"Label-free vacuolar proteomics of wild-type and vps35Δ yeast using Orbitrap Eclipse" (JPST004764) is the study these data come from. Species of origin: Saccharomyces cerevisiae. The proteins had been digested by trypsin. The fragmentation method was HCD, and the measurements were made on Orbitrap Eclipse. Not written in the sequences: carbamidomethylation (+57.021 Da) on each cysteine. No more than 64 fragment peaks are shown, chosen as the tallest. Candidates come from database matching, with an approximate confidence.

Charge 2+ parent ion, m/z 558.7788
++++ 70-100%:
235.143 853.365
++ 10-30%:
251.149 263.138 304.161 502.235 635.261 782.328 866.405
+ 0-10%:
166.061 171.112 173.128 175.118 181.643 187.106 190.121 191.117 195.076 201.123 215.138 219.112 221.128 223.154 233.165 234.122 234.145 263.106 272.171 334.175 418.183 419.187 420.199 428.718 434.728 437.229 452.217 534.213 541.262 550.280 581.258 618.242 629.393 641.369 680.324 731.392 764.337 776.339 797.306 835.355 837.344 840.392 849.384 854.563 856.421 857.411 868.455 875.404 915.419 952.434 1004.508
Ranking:
  LHWVESMSK [fair]
  LHWVEAM[+15.9949]SK [speculative]
Different peptides fit this precursor.
Measured neutral mass: 1115.543 Da
Ion assignments, assuming the first:
866.405,y7
251.149,b2
502.235,y8^2
952.434,b8-H2O
680.324,y6
437.229,b3
223.154,a2
581.258,y5
452.217,y4
234.145,y2
849.384,y7-NH3